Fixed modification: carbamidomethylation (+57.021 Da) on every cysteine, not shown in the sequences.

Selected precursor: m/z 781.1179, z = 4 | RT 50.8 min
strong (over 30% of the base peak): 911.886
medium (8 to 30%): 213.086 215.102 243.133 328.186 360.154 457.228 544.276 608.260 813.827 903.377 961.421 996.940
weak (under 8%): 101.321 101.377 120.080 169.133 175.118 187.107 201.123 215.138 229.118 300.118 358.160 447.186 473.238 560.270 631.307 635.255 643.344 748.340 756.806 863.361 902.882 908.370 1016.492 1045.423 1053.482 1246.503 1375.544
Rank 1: VDLEISPDFLAVPVGGHENSHCICGNER (99%)
Elemental formula: C132H205N39O45S2
Monoisotopic mass: 3120.4393 Da
Precursor mass error: +1.0 ppm
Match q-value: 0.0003
Species: Mus musculus
Precursor neutral mass: 3120.442 Da
Assigned peaks:
y1 +R: 175.118
y5: 635.255
y6 +I: 748.340
y7 +C: 908.370
y8 +H: 1045.423
y10 +NS: 1246.503
y11 +E: 1375.544
y12 2+ +H: 756.806
y14 2+ +GG: 813.827
y15 2+ +V: 863.361
y16 2+ +P: 911.886
y16 3+: 608.260
y17 2+ +V: 961.421
y18 2+ +A: 996.940
y19 2+ +L: 1053.482
b2 +VD: 215.102
b3 +L: 328.186
b4 +E: 457.228
b9: 1016.492
y16-H2O 2+: 902.882
y16-NH3 2+: 903.377
a2: 187.107
int. IS: 201.123
int. PD: 213.086
int. LE-CO: 215.138
int. DL: 229.118
int. LE: 243.133
int. SPD: 300.118
int. DLE: 358.160
int. PDF: 360.154
int. SPDF: 447.186
int. PDFL: 473.238
int. PDFLA: 544.276
int. PDFLAV: 643.344
immonium F: 120.080

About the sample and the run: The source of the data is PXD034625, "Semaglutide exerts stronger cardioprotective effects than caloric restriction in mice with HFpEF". Organism(s): Mus musculus. The sample: material: blood plasma. Proteolysis: trypsin. Fragmented using HCD.